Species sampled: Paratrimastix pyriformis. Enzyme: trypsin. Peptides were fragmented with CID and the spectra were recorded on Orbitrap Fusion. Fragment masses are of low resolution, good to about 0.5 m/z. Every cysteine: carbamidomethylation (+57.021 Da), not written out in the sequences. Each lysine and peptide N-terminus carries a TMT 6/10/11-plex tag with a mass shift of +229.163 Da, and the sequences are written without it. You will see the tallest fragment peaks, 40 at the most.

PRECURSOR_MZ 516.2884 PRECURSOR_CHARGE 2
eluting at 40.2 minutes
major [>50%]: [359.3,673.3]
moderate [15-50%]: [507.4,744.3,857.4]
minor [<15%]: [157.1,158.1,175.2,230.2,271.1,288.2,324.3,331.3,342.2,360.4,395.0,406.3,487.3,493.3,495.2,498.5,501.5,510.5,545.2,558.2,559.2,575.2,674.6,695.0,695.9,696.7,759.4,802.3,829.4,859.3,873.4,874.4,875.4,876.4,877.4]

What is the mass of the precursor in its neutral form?
Neutral mass: 1030.562 Da; formula: (m/z − 1.00728) × 2.

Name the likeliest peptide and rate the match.
- EQADAIR (confidence 99%)

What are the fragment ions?
175.2	y(1)
288.2	y(2)
673.3	y(6)
487.3	b(2)
558.2	b(3)
744.3	b(5)
857.4	b(6)
158.1	y(1)-NH3
342.2	y(3)-NH3
359.3	y(3) or b(1)
507.4	prec-H2O++

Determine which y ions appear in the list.
y1, y2 and y6.